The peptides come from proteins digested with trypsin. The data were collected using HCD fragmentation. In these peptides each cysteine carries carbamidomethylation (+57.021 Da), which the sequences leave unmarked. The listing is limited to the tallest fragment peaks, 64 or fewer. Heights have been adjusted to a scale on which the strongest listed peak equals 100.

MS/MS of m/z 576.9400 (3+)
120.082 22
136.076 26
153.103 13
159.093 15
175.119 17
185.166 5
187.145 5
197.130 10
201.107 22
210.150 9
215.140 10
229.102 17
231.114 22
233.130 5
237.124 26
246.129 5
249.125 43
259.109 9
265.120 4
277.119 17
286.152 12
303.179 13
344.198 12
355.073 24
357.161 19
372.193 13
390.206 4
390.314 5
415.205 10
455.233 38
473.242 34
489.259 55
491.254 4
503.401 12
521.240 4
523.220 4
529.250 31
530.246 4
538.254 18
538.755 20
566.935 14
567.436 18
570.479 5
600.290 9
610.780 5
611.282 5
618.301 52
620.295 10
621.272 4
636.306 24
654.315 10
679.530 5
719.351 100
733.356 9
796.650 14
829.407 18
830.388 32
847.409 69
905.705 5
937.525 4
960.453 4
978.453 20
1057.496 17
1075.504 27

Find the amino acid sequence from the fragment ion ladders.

The neutral mass is 1727.798 Da for the 3+ precursor at m/z 576.9400.

Reading the y ions from the C-terminus, with water plus a proton (19.018) as the start:
y1 175.119: +156.101 = R
y2 303.179: +128.060 = Q
y3 489.259: +186.080 = W
y4 618.301: +129.042 = E
y5 719.351: +101.050 = T
y6 847.409: +128.058 = Q
y7 978.453: +131.044 = M
y8 1075.504: +97.051 = P
Subtracting the last y ion from MH+: 653.30 = a stretch of undetermined residues

From a start of one proton (1.007), the b ions read from the N-terminal end:
b2 277.119: +276.112 = tentatively E + F, order unknown
b3 390.206: +113.087 = L/I
b4 491.254: +101.048 = T
b5 654.315: +163.061 = Y

Combined: [gap 276.112]LTYPMQTEWQR. These steps give only the mass of each gap. Any L could be I.

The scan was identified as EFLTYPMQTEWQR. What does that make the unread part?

Gap 276.112 -> EF (276.111)
Its calculated mass is 1727.798 Da, and the precursor gives 1727.798.

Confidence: good
Annotation: y1 = 175.119 | y2 = 303.179 | y3 = 489.259 | y4 = 618.301 | y5 = 719.351 | y6 = 847.409 | y7 = 978.453 | y8 = 1075.504 | y8 2+ = 538.254 | b2 = 277.119 | b3 = 390.206 | b4 = 491.254 | b5 = 654.315 | y2-NH3 = 286.152 | y4-H2O = 600.290 | y6-H2O = 829.407 | y6-NH3 = 830.388 | y6-H2O 2+ = 415.205 | y8-H2O = 1057.496 | y8-H2O 2+ = 529.250 | y9-H2O 2+ = 610.780 | b2-H2O = 259.109 | b3-H2O = 372.193 | b4-H2O = 473.242 | b5-H2O = 636.306 | b6-H2O = 733.356 | a2 = 249.125 | int(LT-CO) = 187.145 | int(LT-H2O) = 197.130 | int(PM-CO) = 201.107 | int(LT) = 215.140 | int(PM) = 229.102 | int(TY-CO) = 237.124 | int(TY) = 265.120 | int(PMQ) = 357.161 | immonium F = 120.082 | immonium Y = 136.076 | immonium W = 159.093 | y8 2+ iso1 = 538.755 | y9-H2O 2+ iso1 = 611.282